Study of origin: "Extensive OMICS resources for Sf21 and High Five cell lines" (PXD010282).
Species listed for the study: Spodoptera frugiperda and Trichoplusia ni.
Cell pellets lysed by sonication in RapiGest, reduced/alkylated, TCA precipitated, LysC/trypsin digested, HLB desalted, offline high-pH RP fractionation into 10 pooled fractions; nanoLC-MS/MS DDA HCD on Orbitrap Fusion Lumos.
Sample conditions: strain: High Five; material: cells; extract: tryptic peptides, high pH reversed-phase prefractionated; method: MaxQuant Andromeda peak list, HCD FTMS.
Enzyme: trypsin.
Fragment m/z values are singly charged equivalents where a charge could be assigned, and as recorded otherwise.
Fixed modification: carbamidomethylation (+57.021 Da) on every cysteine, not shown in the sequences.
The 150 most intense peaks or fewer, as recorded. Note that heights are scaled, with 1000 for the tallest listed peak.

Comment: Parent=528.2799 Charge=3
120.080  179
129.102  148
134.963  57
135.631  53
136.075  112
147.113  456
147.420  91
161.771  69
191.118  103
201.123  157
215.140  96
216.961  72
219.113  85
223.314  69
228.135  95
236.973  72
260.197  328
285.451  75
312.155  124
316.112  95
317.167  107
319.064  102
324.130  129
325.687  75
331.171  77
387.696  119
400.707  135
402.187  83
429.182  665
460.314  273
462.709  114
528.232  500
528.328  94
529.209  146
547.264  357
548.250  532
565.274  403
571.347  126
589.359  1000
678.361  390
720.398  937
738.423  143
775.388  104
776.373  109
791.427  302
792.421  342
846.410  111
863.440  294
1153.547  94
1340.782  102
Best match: QIHADINAMETVIK
Est. probability: 0.99
Next best: -
Modifications: none; Mass error: -0.4 ppm; Explained intensity: 59%; Observed mass: 1581.818 Da
Peak labels: 147.113 -> y1, 260.197 -> y2, 460.314 -> y4, 589.359 -> y5, 720.398 -> y6, 791.427 -> y7, 565.274 -> b5, 678.361 -> b6, 863.440 -> b8, 129.102 -> y1-H2O, 571.347 -> y5-H2O, 547.264 -> b5-H2O, 548.250 -> b5-NH3, 331.171 -> b6-NH3++, 387.696 -> b7-H2O++, 846.410 -> b8-NH3, 201.123 -> TV internal, 228.135 -> IN internal, 324.130 -> HAD internal